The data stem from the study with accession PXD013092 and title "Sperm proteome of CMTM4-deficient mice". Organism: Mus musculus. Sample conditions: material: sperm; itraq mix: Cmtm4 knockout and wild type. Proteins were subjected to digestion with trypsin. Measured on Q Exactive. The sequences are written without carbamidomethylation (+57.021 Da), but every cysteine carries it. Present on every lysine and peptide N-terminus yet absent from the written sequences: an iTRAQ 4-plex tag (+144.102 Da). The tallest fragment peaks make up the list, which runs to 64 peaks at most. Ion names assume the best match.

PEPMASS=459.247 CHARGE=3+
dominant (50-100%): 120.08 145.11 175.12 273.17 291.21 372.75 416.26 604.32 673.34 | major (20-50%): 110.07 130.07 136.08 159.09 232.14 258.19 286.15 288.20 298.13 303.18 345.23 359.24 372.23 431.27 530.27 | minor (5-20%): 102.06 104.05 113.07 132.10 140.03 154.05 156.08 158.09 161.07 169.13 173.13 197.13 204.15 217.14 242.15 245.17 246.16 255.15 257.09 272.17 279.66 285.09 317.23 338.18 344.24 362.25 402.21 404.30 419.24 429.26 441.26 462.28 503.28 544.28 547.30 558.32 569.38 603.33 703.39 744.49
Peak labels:
175.12  y1
303.18  y2
416.26  y3
547.30  y4
604.32  y5
703.39  y6
273.17  b1
372.23  b2
558.32  b3
673.34  b4
158.09  y1-17
286.15  y2-17
245.17  a1
344.24  a2
104.05  Imm-M
159.09  Imm-W
145.11  tag ion
Suggested sequence: QVWDVGMLQR
P(correct): 99%
Calculated mass: 1374.7200 Da
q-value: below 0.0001